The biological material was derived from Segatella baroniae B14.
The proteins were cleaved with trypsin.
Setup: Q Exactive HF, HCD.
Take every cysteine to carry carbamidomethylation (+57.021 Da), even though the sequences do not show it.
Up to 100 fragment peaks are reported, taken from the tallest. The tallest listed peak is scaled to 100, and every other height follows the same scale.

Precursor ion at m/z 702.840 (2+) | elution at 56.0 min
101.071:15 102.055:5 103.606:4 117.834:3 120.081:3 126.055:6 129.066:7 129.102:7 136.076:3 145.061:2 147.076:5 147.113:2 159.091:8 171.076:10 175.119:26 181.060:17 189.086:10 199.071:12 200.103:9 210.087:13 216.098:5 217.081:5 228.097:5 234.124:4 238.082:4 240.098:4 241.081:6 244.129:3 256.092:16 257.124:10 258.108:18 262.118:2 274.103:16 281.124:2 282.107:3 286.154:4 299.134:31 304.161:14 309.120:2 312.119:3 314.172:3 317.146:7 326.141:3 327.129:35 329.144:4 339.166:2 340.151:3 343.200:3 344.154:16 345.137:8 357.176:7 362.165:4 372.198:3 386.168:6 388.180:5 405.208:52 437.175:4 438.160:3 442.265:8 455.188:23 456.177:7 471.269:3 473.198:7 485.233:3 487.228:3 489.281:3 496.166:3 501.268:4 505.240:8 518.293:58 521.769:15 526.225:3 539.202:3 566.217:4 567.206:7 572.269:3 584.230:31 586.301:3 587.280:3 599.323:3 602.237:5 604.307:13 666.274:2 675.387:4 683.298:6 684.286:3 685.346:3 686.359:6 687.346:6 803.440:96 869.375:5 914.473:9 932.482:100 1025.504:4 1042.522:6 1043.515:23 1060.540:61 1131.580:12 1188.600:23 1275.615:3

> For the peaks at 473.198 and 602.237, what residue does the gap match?
Peak-to-peak difference 129.039; matches glutamate (E), residue mass 129.043.

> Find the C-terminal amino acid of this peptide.
Arginine, R.

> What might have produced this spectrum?
ESGAQEVWLTER, very strong

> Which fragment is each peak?
immonium Q 101.071 | a(1) 102.055 | int. GA 129.066 | int. SG 145.061 | immonium W 159.091 | y(1) 175.119 | a(2) 189.086 | b(2)-H2O 199.071 | int. AQ 200.103 | int. SGA 216.098 | b(2) 217.081 | int. QE-H2O 240.098 | b(3)-H2O 256.092 | int. GAQ 257.124 | int. QE 258.108 | b(3) 274.103 | int. VW 286.154 | y(2) 304.161 | a(4) 317.146 | b(4)-H2O 327.129 | int. AQE 329.144 | int. QEV-H2O 339.166 | int. SGAQ 344.154 | b(4) 345.137 | int. QEV 357.176 | int. GAQE 386.168 | y(3)-NH3 388.180 | y(3) 405.208 | b(5)-H2O 455.188 | b(5)-NH3 456.177 | b(5) 473.198 | y(4)-NH3 501.268 | y(4) 518.293 | y(8)-H2O(2+) 521.769 | b(6)-H2O 584.230 | b(6) 602.237 | b(7)-H2O 683.298 | b(7)-NH3 684.286 | y(5)-H2O 686.359 | y(5)-NH3 687.346 | y(6) 803.440 | b(8)-H2O 869.375 | y(7)-H2O 914.473 | y(7) 932.482 | y(8)-H2O 1042.522 | y(8)-NH3 1043.515 | y(8) 1060.540 | y(9) 1131.580 | y(10) 1188.600

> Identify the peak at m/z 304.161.
At m/z 304.161: y(2), corresponding to the last 2 residues (ER), charge 1+.

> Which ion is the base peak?
m/z 932.482: y(7), the last 7 residues (EVWLTER), charge 1+.